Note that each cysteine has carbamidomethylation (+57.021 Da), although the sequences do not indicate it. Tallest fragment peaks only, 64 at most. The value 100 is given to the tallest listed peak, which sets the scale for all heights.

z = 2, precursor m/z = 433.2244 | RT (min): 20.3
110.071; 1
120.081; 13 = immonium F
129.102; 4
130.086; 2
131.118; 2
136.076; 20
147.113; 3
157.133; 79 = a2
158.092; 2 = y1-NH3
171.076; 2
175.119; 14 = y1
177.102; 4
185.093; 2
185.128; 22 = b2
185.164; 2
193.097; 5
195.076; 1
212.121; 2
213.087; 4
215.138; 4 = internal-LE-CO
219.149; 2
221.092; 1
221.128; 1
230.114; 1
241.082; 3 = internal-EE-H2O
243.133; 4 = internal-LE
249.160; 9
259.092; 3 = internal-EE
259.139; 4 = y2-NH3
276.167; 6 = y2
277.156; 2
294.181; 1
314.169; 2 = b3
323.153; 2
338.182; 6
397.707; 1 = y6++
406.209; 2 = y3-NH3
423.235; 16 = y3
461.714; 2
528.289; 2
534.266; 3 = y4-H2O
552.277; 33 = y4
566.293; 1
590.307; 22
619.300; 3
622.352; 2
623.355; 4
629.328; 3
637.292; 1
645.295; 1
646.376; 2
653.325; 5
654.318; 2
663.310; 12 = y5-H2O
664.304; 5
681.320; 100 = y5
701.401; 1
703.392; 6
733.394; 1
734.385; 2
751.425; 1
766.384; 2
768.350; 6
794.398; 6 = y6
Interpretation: ALEEFTR [almost certain]
Modified residues: none
Chemical formula: C38H60N10O13
Calculated monoisotopic mass: 864.4341 Da
Precursor error: +0.1 ppm
Bonds covered: 6 of 6
Protein: Dehydrogenase/reductase SDR family member 7B (Dhrs7b, Q5RJY4)
Residues: 88-94
Stretches of unproven order: none

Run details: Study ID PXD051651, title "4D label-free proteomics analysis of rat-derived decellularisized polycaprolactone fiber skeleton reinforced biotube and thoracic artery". Sample from Rattus norvegicus. Recorded for this sample: material: decellularized polycaprolactone fiber reinforced biotube. Proteins were cut into peptides with trypsin. Run on Orbitrap Fusion, fragmented with HCD.